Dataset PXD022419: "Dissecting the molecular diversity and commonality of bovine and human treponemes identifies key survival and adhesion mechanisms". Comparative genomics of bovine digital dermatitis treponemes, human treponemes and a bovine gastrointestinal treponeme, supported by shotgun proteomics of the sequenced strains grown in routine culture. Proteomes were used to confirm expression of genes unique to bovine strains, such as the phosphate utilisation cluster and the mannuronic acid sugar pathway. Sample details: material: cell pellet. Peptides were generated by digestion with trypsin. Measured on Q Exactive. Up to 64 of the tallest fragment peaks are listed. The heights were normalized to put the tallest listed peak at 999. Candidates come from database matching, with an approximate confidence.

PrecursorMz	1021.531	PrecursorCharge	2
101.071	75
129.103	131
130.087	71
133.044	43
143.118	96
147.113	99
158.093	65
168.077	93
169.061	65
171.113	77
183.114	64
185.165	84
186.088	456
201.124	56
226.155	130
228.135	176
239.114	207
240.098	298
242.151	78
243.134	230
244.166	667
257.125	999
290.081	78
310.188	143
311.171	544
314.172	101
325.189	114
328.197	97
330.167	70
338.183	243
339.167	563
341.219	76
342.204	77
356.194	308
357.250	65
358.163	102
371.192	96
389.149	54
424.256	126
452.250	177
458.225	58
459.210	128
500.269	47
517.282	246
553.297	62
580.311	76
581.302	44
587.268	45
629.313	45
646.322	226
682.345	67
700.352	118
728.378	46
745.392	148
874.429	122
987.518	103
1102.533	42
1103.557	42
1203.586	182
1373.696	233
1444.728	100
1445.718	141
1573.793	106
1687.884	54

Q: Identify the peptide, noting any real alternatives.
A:
1. QGAVLEAGLTDIEVEC(+57.02)LPK (near certain)

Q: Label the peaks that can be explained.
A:
- b3+, 257.125
- y2+, 244.166
- b4-NH3+, 339.167
- b2+, 186.088
- b4+, 356.194
- b3-NH3+, 240.098
- y4+, 517.282
- b4-H2O+, 338.183
- y12+, 1373.696
- internal LE, 243.134
- y5+, 646.322
- b3-H2O+, 239.114
- y10+, 1203.586
- b5-NH3+, 452.250
- internal GAV, 228.135
- y6+, 745.392
- y1-H2O+, 129.103
- y2-H2O+, 226.155
- internal TDIE, 459.210
- y7+, 874.429
- y14+, 1573.793
- y8+, 987.518
- internal DIE, 358.163
- internal LEA, 314.172
- y13+, 1444.728
- y1+, 147.113
- a4+, 328.197
- internal AV-CO, 143.118
- internal LEAG, 371.192
- b2-H2O+, 168.077
- internal EC(+57.02), 290.081
- internal AGL, 242.151
- internal VLE, 342.204
- internal AV, 171.113
- internal GAVL, 341.219
- b6-H2O+, 580.311
- a1+, 101.071
- y1-NH3+, 130.087
- internal LTD, 330.167
- y3+, 357.250
- b2-NH3+, 169.061
- a2+, 158.093
- internal VEC(+57.02), 389.149
- b6-NH3+, 581.302
- imm. C(cam), 133.044
- y9+, 1102.533

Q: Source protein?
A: Large ribosomal subunit protein bL25 (rplY, A0A0B7GS07, Treponema phagedenis), residues 119 to 137.

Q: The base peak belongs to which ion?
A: m/z 257.125 is labelled b3+, which refers to the first 3 residues (QGA), charge 1+.